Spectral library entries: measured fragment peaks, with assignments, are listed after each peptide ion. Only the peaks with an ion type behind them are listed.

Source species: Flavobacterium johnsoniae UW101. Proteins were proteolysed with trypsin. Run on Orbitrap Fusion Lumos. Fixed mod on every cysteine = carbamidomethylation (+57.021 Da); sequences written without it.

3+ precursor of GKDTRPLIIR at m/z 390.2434
#1 175.119 (482) (y1)
#2 271.177 (213) (y2-NH3)
#3 288.203 (201) (y2)
#4 434.790 (1000) (y7 2+)
#5 492.303 (513) (y8 2+)
#6 611.424 (556) (y5)
Confidence in the match: secure

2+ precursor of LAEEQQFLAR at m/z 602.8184
#1 120.080 (932) (imm. F)
#2 157.133 (531) (a2)
#3 175.118 (873) (y1)
#4 185.128 (592) (b2)
#5 229.129 (314) (y2-NH3)
#6 246.156 (374) (y2)
#7 506.307 (356) (y4)
#8 634.366 (348) (y5)
#9 762.426 (864) (y6)
#10 891.468 (915) (y7)
#11 1020.510 (1000) (y8)
#12 1091.546 (408) (y9)
Confidence in the match: secure